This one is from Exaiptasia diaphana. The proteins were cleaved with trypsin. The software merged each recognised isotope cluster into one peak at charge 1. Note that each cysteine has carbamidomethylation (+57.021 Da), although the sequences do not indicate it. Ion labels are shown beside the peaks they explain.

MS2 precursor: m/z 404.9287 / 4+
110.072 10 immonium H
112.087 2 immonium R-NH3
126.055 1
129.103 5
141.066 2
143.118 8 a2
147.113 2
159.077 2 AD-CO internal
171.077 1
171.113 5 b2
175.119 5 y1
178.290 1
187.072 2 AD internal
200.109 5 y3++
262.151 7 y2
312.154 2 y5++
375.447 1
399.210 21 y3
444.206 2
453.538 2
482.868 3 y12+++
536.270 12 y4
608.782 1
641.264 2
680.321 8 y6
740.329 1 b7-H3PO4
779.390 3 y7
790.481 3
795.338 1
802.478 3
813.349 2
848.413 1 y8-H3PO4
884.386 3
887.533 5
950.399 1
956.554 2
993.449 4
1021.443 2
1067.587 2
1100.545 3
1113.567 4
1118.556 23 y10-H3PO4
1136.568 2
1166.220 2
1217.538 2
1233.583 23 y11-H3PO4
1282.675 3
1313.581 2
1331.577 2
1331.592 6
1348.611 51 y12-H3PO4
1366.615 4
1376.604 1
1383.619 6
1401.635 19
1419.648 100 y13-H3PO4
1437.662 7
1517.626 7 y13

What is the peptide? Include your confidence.
VADDNRS[+79.9663]VGSHHSR
Confidence: almost certain

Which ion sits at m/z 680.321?
That peak, m/z 680.321, is y6: the last 6 residues (GSHHSR), charge 1+.

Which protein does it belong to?
Tight junction protein ZO-1-like (A0A913X555), residues 169 to 182.

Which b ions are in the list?
b2.

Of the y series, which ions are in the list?
y1, y2, y3, y4, y5, y6, y7, y12 and y13.